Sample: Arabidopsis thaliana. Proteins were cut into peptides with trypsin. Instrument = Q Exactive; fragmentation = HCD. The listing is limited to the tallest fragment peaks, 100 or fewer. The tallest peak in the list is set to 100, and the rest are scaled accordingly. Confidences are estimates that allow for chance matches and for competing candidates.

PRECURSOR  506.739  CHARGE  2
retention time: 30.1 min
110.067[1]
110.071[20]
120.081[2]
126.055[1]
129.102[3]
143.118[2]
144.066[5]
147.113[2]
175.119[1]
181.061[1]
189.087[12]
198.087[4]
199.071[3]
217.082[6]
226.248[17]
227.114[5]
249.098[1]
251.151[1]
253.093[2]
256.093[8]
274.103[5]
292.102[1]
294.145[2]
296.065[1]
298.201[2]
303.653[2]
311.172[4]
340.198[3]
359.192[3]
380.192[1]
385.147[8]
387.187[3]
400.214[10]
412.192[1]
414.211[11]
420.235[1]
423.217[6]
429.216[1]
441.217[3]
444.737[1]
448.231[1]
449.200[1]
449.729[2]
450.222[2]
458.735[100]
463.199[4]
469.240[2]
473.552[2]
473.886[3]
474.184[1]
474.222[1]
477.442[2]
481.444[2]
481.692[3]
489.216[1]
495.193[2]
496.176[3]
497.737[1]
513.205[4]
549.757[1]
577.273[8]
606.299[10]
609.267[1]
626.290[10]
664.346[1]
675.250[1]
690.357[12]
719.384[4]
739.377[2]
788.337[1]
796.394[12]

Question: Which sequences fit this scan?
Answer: DTGLLQHDN, 0.99

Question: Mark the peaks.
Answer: y3 = 385.147, y4 = 513.205, y5 = 626.290, y6 = 739.377, y7 = 796.394, b2 = 217.082, b3 = 274.103, b4 = 387.187, y4-H2O = 495.193, y4-NH3 = 496.176, y5-NH3 = 609.267, b2-H2O = 199.071, b3-H2O = 256.093, a2 = 189.087, a4 = 359.192, parent-H2O 2+ = 497.737, imm(H) = 110.071